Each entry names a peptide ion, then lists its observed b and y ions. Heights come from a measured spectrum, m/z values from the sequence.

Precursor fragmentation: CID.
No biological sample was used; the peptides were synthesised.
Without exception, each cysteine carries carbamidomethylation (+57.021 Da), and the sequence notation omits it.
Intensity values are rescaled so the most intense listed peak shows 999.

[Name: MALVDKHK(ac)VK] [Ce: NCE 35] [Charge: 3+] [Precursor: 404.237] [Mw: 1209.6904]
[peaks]
(203.0849,120) [b2]
(277.1765,60) [y4^2]
(316.1689,40) [b3]
(341.2239,210) [y5^2]
(398.2127,130) [b7^2]
(416.2867,20) [y3]
(448.2716,150) [y7^2]
(483.2655,10) [b8^2]
(504.8137,959) [y8^2]
(530.2643,60) [b5]
(532.7997,20) [b9^2]
(540.3322,999) [y9^2]
(553.3456,60) [y4]

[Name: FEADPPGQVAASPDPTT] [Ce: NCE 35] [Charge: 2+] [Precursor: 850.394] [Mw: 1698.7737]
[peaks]
(277.1183,70) [b2]
(318.1660,130) [y3]
(348.1554,20) [b3]
(433.1929,10) [y4]
(463.1823,360) [b4]
(530.2457,350) [y5]
(560.2351,20) [b5]
(617.2777,959) [y6]
(657.2878,20) [b6]
(688.3148,270) [y7]
(714.3093,40) [b7]
(759.3519,839) [y8]
(842.3679,270) [b8]
(858.4203,40) [y9]
(941.4363,839) [b9]
(986.4789,30) [y10]
(1012.4734,290) [b10]
(1043.5004,10) [y11]
(1083.5105,999) [b11]
(1140.5531,40) [y12]
(1170.5426,450) [b12]
(1237.6060,619) [y13]
(1352.6328,50) [y14]
(1382.6223,90) [b14]

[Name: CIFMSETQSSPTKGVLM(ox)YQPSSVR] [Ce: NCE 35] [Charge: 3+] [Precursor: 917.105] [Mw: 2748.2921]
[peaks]
(274.1874,30) [y2]
(361.2194,20) [y3]
(421.1904,90) [b3]
(448.2514,20) [y4]
(492.2344,30) [y8^2]
(545.3042,450) [y5]
(548.7764,50) [y9^2]
(552.2309,60) [b4]
(598.3106,40) [y10^2]
(626.8214,10) [y11^2]
(639.2629,40) [b5]
(673.3628,140) [y6]
(690.8688,70) [y12^2]
(741.3927,40) [y13^2]
(768.3055,50) [b6]
(777.8500,90) [b14^2]
(789.9191,230) [y14^2]
(827.3842,150) [b15^2]
(833.4351,260) [y15^2]
(836.4261,240) [y7]
(869.3532,140) [b7]
(876.9511,240) [y16^2]
(883.9262,140) [b16^2]
(940.9803,70) [y17^2]
(957.4439,150) [b17^2]
(983.4615,190) [y8]
(991.5042,170) [y18^2]
(997.4117,20) [b8]
(1038.9756,180) [b18^2]
(1056.0255,70) [y19^2]
(1084.4438,70) [b9]
(1096.5455,200) [y9]
(1099.5415,440) [y20^2]
(1103.0049,190) [b19^2]
(1151.5312,40) [b20^2]
(1165.0618,160) [y21^2]
(1171.4758,40) [b10]
(1195.6140,30) [y10]
(1238.5959,999) [y22^2]
(1252.6354,40) [y11]
(1268.5286,10) [b11]
(1288.0975,50) [b23^2]
(1295.1381,30) [y23^2]
(1369.5763,20) [b12]
(1653.7611,40) [b15]

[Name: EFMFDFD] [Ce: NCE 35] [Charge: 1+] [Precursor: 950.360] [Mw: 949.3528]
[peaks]
(277.1183,30) [b2]
(281.1132,20) [y2]
(408.1588,90) [b3]
(543.2086,220) [y4]
(555.2272,90) [b4]
(670.2542,519) [b5]
(674.2490,220) [y5]
(817.3225,999) [b6]
(821.3174,20) [y6]

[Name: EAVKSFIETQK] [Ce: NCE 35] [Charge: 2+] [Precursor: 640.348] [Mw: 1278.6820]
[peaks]
(201.0870,60) [b2]
(258.1448,40) [b5^2]
(275.1714,20) [y2]
(300.1554,60) [b3]
(376.2191,210) [y3]
(388.2211,20) [b7^2]
(428.2504,40) [b4]
(490.7742,300) [y8^2]
(503.2662,10) [b9^2]
(505.2617,170) [y4]
(515.2824,70) [b5]
(540.3084,270) [y9^2]
(567.2955,30) [b10^2]
(575.8270,190) [y10^2]
(618.3457,270) [y5]
(662.3508,40) [b6]
(765.4141,290) [y6]
(775.4349,60) [b7]
(852.4462,999) [y7]
(904.4775,130) [b8]
(980.5411,300) [y8]
(1005.5251,50) [b9]
(1079.6095,40) [y9]
(1133.5837,100) [b10]
(1150.6466,80) [y10]

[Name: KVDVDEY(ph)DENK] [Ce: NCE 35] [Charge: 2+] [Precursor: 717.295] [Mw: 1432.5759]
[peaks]
(228.1707,60) [b2]
(261.1557,180) [y2]
(343.1976,260) [b3]
(343.6714,60) [b6^2]
(374.6311,30) [y5^2]
(390.1983,210) [y3]
(439.1524,20) [y6^2]
(442.2660,220) [b4]
(465.1862,20) [b7^2]
(496.6659,20) [y7^2]
(505.2253,190) [y4]
(522.6997,20) [b8^2]
(546.2001,80) [y8^2]
(557.2930,390) [b5]
(587.2210,100) [b9^2]
(603.7136,140) [y9^2]
(644.2425,100) [b10^2]
(653.2477,350) [y10^2]
(686.3356,380) [b6]
(748.2549,250) [y5]
(877.2975,480) [y6]
(929.3652,110) [b7]
(992.3245,999) [y7]
(1044.3921,529) [b8]
(1091.3928,629) [y8]
(1173.4347,559) [b9]
(1206.4198,709) [y9]
(1287.4777,340) [b10]
(1305.4883,569) [y10]

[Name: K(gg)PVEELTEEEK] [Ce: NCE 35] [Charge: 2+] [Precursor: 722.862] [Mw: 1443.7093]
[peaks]
(276.1554,270) [y2]
(340.1979,460) [b2]
(405.1980,150) [y3]
(405.7214,50) [b6^2]
(439.2664,679) [b3]
(456.2453,40) [b7^2]
(503.7324,70) [y8^2]
(520.7666,20) [b8^2]
(534.2406,220) [y4]
(553.2666,40) [y9^2]
(568.3090,380) [b4]
(585.2878,50) [b9^2]
(601.7930,390) [y10^2]
(635.2883,430) [y5]
(649.8091,90) [b10^2]
(697.3515,400) [b5]
(748.3723,390) [y6]
(810.4356,390) [b6]
(877.4149,559) [y7]
(911.4833,180) [b7]
(1006.4575,919) [y8]
(1040.5259,340) [b8]
(1105.5259,999) [y9]
(1169.5685,699) [b9]
(1202.5787,999) [y10]
(1298.6111,300) [b10]

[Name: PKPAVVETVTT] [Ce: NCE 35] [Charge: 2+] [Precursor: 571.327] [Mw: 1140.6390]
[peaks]
(221.1132,390) [y2]
(226.1550,390) [b2]
(296.6945,10) [b6^2]
(320.1816,30) [y3]
(323.2078,30) [b3]
(394.2449,30) [b4]
(411.7396,110) [b8^2]
(421.2293,40) [y4]
(461.2738,150) [b9^2]
(493.3133,410) [b5]
(511.7977,999) [b10^2]
(522.8004,60) [y10^2]
(550.2719,290) [y5]
(592.3817,599) [b6]
(649.3403,200) [y6]
(721.4243,270) [b7]
(748.4087,30) [y7]
(819.4458,30) [y8]
(822.4720,300) [b8]
(916.4986,340) [y9]
(921.5404,969) [b9]
(1022.5881,180) [b10]

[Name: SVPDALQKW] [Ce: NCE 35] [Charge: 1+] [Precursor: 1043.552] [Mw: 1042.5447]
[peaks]
(333.1921,30) [y2]
(461.2507,50) [y3]
(470.2245,10) [b5]
(574.3348,60) [y4]
(583.3086,40) [b6]
(645.3719,200) [y5]
(711.3672,120) [b7]
(760.3988,20) [y6]
(839.4622,260) [b8]
(857.4516,999) [y7]

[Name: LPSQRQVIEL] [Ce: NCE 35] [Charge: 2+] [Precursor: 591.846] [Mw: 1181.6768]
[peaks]
(211.1441,20) [b2]
(261.1445,50) [y2]
(298.1761,80) [b3]
(355.7008,20) [b6^2]
(374.2286,40) [y3]
(405.2350,170) [b7^2]
(426.2347,300) [b4]
(443.2613,20) [y7^2]
(461.7771,999) [b8^2]
(473.2970,30) [y4]
(486.7773,50) [y8^2]
(526.2984,849) [b9^2]
(535.3036,350) [y9^2]
(582.3358,360) [b5]
(601.3555,40) [y5]
(710.3944,40) [b6]
(757.4567,50) [y6]
(809.4628,230) [b7]
(885.5153,30) [y7]
(922.5469,599) [b8]
(972.5472,80) [y8]
(1051.5895,20) [b9]
(1069.6000,20) [y9]